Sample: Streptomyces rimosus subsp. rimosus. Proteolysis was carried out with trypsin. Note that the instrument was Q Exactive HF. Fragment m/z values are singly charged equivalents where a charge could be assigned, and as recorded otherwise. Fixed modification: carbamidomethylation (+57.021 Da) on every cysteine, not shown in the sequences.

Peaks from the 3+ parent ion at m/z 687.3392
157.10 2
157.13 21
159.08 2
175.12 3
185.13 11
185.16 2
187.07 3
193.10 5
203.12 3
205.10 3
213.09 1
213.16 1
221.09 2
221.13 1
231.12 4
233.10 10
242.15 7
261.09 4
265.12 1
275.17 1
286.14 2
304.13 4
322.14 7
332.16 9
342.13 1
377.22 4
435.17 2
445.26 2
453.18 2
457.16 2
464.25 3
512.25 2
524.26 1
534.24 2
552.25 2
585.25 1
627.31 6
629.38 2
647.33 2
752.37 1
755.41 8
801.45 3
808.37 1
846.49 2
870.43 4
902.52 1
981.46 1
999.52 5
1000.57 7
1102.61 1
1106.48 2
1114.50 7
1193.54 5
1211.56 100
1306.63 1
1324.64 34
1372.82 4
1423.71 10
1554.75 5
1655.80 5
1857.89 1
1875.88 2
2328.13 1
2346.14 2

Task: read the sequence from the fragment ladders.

The 3+ precursor at m/z 687.3392 corresponds to a neutral mass of 2058.996 Da.

From a start of water plus a proton (19.018), the y ions read from the C-terminal end:
y1 175.12: +156.10 = R
y3 377.22: +202.10 = a gap consistent with T + T
y4 464.25: +87.03 = S
y5 627.31: +163.06 = Y
y6 755.41: +128.10 = K
y7 870.43: +115.02 = D
y9 1114.50: +244.07 = a gap, perhaps D + E, or M(+15.99) + P
y10 1211.56: +97.06 = P
y11 1324.64: +113.08 = L/I
y12 1423.71: +99.07 = V
y13 1554.75: +131.04 = M
y14 1655.80: +101.05 = T
y16 1875.88: +220.08 = a gap, perhaps G + Y
Remaining mass between the last y ion and MH+: 184.12 = a gap, perhaps A + L/I

Stepping through the b ions from the N-terminus, beginning from a proton (1.007):
b2 185.13: +184.12 = a gap, perhaps A + L/I
b3 242.15: +57.02 = G

Across the two ladders, b 242.15 to the complement of y 1655.80: 163.06 = Y

Reading, N- to C-terminus: [184.12]GYTMVLP[244.07]DKYS[202.10]R (unresolved stretches are given as masses). Mass does not tell L from I, so L stands for either.

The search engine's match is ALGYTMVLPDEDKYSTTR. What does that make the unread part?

184.12: AL, 184.121 by calculation
244.07: DE, 244.070 by calculation
202.10: TT, 202.095 by calculation
Total: 2058.993 Da calculated, 2058.996 Da from the precursor.

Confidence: very high
Peak assignments: 175.12: y1, 377.22: y3, 464.25: y4, 627.31: y5, 755.41: y6, 870.43: y7, 1114.50: y9, 1211.56: y10, 1324.64: y11, 1423.71: y12, 1554.75: y13, 1655.80: y14, 1875.88: y16, 185.13: b2, 242.15: b3, 981.46: y8-H2O, 1193.54: y10-H2O, 1306.63: y11-H2O, 157.13: a2, 185.16: int(VL-CO), 193.10: int(GY-CO), 203.12: int(MV-CO), 205.10: int(TM-CO), 213.09: int(PD), 213.16: int(VL), 221.09: int(GY), 231.12: int(MV), 233.10: int(TM), 265.12: int(YT), 304.13: int(GYT-H2O), 322.14: int(GYT), 332.16: int(TMV), 342.13: int(PDE), 453.18: int(GYTM), 457.16: int(PDED), 585.25: int(PDEDK)